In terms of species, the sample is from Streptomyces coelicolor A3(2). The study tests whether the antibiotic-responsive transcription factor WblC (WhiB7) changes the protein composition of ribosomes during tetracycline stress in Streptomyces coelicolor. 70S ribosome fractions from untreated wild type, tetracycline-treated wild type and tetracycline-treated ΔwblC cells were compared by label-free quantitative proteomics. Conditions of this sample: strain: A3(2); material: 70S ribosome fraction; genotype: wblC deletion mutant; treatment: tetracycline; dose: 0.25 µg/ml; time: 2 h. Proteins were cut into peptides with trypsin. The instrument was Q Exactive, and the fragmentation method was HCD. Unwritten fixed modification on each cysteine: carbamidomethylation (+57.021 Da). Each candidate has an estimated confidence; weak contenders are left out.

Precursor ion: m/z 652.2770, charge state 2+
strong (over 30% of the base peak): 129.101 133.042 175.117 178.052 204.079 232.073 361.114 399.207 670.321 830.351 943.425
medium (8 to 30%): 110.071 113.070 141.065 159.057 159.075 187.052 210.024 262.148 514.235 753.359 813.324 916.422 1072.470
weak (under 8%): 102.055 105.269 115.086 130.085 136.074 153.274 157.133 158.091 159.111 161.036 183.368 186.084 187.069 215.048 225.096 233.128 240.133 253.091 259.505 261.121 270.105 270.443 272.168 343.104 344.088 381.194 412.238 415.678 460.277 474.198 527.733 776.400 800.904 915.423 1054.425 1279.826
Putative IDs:
  CAELCGVDHSR [99%]
Modifications: only the fixed ones
Precursor error: -3.9 ppm
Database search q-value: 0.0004
Protein: Probable cytochrome c oxidase subunit 2 (ctaC, Q9X814)
Protein positions: 262-272
Observed mass: 1302.539 Da
Fragment annotation:
102.055  Imm-E
110.071  Imm-H
133.042  a1
158.091  y1-NH3
175.117  y1
204.079  a2
225.096  int. HS
232.073  b2
253.091  int. DH
262.148  y2
343.104  b3-H2O
361.114  b3
381.194  y3-H2O
399.207  y3
415.678  y7 2+
474.198  b4
514.235  y4
527.733  y9-H2O 2+
670.321  y6
813.324  y7-NH3
830.351  y7
943.425  y8
1072.470  y9